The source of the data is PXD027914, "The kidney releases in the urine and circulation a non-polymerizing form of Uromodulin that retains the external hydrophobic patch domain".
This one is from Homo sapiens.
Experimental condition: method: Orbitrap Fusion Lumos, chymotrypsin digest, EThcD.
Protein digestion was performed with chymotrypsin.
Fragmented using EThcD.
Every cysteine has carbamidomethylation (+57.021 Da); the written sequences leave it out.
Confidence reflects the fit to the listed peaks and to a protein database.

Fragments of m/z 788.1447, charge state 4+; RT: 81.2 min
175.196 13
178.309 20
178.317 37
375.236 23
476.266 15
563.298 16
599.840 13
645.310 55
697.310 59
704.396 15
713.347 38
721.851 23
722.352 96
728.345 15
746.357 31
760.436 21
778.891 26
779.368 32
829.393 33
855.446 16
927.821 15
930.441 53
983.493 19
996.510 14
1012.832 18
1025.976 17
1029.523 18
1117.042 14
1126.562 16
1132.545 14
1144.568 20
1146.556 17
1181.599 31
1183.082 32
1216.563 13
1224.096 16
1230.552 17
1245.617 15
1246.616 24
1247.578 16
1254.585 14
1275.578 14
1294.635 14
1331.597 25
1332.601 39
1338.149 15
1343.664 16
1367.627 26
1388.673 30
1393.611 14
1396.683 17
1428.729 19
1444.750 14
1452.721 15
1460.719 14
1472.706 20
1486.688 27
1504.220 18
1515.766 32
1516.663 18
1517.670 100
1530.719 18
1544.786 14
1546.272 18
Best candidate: no confident match